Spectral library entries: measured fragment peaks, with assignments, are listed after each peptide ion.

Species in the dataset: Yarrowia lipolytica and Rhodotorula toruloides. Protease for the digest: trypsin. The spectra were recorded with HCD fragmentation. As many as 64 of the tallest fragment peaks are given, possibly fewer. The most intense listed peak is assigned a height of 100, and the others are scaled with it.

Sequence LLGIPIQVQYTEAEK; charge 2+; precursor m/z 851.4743
120.080 4
127.176 2
143.117 6
175.118 3
177.966 3
178.308 5
178.327 12
183.149 6
196.144 3
199.179 11 a2
214.154 5
227.174 15 b2
271.803 3
284.195 42 b3
287.495 3
292.589 3
298.801 3
339.201 5 internal PIQ
347.187 3 y3
356.162 3
357.175 4
369.285 30 a4
373.193 5
397.278 7 b4
438.086 3
508.285 5
555.306 3
568.311 7
586.324 4
587.325 5
637.360 3
653.336 33 y11^2
668.383 6
686.398 8
740.349 6 y6
832.381 3
833.364 4
842.427 12
868.406 6 y7
967.473 8 y8
1053.572 11
1078.499 5 y9-NH3
1095.529 13 y9
1182.621 8
1288.683 4
1305.665 100 y11
1329.671 8
1460.723 10
1475.769 7 y13
1520.267 4
Posterior probability: 0.99

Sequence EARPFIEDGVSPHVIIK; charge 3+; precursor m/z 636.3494
120.080 7 imm F
129.102 10 y1-H2O
130.086 7 y1-NH3
147.113 15 y1
157.097 6 internal GV
185.093 5 internal SP
260.198 7 y2
278.156 6
304.131 6
305.209 9 y5^2
353.735 24 y6^2
357.189 9 b3
373.282 11 y3
397.252 25 y7^2
422.223 5 b7^2
446.786 7 y8^2
447.274 7 internal PHVI
472.350 8 y4
475.283 39
475.781 100
495.296 5
508.249 6 b9^2
509.793 8
510.291 17
519.298 15
523.289 11
532.812 20 y10^2
583.301 16 b5-H2O
588.327 10 y11-H2O^2
597.333 10 y11^2
601.312 40 b5
609.411 10 y5
624.346 6
630.351 28 p-H2O^3
640.417 12
686.400 8 a6
696.386 12 b6-H2O
706.464 48 y6
714.397 48 b6
718.356 17 b13^2
767.890 15 b14^2
793.497 50 y7
805.421 5
815.437 9
824.432 13 b15^2
843.439 41 b7
852.499 12
853.501 22
880.980 8 b16^2
892.561 9 y8
918.506 5
949.579 14 y9
950.556 18
958.466 16 b8
997.475 6 b9-H2O
1015.489 46 b9
1037.583 7
1064.614 40 y10
1086.573 5
1096.542 5 b10-H2O
1114.557 14 b10
1175.648 5 y11-H2O
1193.665 12 y11
1201.585 8 b11
Posterior probability: 0.99

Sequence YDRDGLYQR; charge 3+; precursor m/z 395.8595
110.071 5
116.040 3
116.070 2
116.253 3
117.640 3
119.048 7
120.080 6
129.101 13
130.086 7
134.240 3
136.075 100 imm Y
138.469 3
147.043 5
147.113 6
175.118 22 y1
178.316 13
181.096 5
227.064 5
233.623 6 y3^2
247.919 12
253.163 5
255.107 6
258.140 4
285.283 4
286.149 14 y2-NH3
303.177 32 y2
308.088 6
309.648 5
312.639 4
321.318 4
325.114 18
330.666 7
335.889 13
336.899 14
337.666 5
346.671 36
348.836 6
359.901 9
387.165 5 internal DRD
389.880 8
431.204 8
454.241 15 y7^2
457.239 6
466.240 57 y3
503.237 4 y8-NH3^2
511.754 58 y8^2
514.260 16
523.260 10
529.269 6
579.244 6
590.221 8 b5-NH3
607.247 30 b5
692.334 15 a6
720.331 17 b6
Posterior probability: 0.99

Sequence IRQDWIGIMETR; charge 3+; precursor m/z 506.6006
110.071 2
120.080 2
129.102 2
130.065 7
136.075 2
143.118 9 internal IG-CO
147.112 1
159.091 7 imm W
167.092 2
171.112 3 internal IG
175.119 3 y1
178.061 2
187.086 2
195.087 9
214.118 2
268.628 5 y4^2
276.167 12 y2
291.168 3
294.156 3
303.671 1
313.187 2
321.664 2
325.171 2 y5^2
336.185 19
341.177 3 b5-H2O^2
350.181 14 b5^2
370.217 2
383.722 2
384.215 2
392.727 9
393.187 2
405.209 12 y3
406.720 4 b6^2
421.237 3
435.235 3 b7^2
477.778 2
494.600 3
513.278 20 b4
536.250 46 y4
570.299 2
586.276 1 internal RQDW
606.337 5
612.341 2
613.837 2
642.318 2
649.334 11 y5
652.357 2
655.386 2
661.875 3
671.357 2 a5
683.382 7
699.355 73 b5
705.404 5
706.355 100 y6
709.378 3
756.377 3
784.445 4 a6
812.435 20 b6
819.438 6 y7
869.461 30 b7
911.494 6
954.549 2 a8
982.544 6 b8
1010.564 2
Posterior probability: 0.99

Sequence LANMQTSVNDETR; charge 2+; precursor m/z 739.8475
129.101 13
157.133 9 a2
170.091 8
171.111 9
175.118 9 y1
178.313 5
185.127 22 b2
186.086 5 internal AN
218.094 7 internal NM-CO
226.117 5
234.143 5
244.127 5
246.090 8 internal NM
272.170 4
276.165 15 y2
299.171 51 b3
317.126 4 internal ANM
345.176 4
354.213 16
374.150 8 internal NMQ
387.187 5
405.208 14 y3
430.211 11 b4
430.269 5
509.310 5
515.281 3
516.241 8 y9-H2O^2
520.241 5 y4
527.318 33
541.243 6 b5-NH3
546.797 8
558.274 4 b5
623.317 5
634.279 27 y5
638.777 5 y11-H2O^2
654.838 7
657.824 4
690.352 6
699.852 8
728.357 4
730.875 17
733.349 21 y6
820.378 60 y7
903.426 5 y8-H2O
921.427 100 y8
921.639 5
934.445 4
951.453 11
952.454 17
963.490 16
964.489 30
1014.460 4
1031.475 12 y9-H2O
1032.461 21 y9-NH3
1049.484 61 y9
1050.475 7
1092.588 5
1180.525 29 y10
1207.550 8
1277.523 4 y11-NH3
1294.564 13 y11
1308.663 4
1365.615 5 y12
1376.560 7
Posterior probability: 0.99